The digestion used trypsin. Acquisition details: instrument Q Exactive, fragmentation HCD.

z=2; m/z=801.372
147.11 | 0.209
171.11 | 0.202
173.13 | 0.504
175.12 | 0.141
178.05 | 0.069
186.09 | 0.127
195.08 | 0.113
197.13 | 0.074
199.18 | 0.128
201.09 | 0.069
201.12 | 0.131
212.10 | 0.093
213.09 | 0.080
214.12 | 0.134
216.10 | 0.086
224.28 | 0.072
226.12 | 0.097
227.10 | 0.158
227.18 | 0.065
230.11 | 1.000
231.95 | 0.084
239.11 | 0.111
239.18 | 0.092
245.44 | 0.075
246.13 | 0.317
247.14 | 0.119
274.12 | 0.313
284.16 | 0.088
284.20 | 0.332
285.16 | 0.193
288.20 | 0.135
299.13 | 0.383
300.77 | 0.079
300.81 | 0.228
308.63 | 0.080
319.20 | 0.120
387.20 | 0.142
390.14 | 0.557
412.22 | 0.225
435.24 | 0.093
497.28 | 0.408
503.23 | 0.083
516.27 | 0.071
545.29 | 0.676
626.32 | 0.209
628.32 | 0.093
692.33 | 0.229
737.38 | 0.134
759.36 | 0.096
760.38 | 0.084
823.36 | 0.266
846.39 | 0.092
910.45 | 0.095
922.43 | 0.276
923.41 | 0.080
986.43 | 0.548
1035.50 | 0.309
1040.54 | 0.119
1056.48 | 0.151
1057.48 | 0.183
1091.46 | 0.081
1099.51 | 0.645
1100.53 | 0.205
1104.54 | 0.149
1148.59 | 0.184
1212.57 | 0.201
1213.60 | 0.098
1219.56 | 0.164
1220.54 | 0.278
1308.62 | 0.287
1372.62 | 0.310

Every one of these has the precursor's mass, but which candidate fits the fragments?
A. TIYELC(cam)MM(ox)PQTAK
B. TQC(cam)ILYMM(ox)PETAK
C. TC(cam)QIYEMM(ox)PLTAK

Answer: B, TQC(cam)ILYMM(ox)PETAK.

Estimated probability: 95%
Peaks accounted for:
m/z 147.11: y1
m/z 201.12: y2-NH3
m/z 212.10: b2-H2O
m/z 213.09: b2-NH3
m/z 230.11: b2
m/z 319.20: y3
m/z 387.20: internal C(cam)IL
m/z 390.14: b3
m/z 503.23: b4
m/z 545.29: y5
m/z 628.32: y6-CH4SO
m/z 692.33: y6
m/z 759.36: y7-CH4SO
m/z 823.36: y7
m/z 922.43: y8-CH4SO
m/z 986.43: y8
m/z 1099.51: y9
m/z 1372.62: y11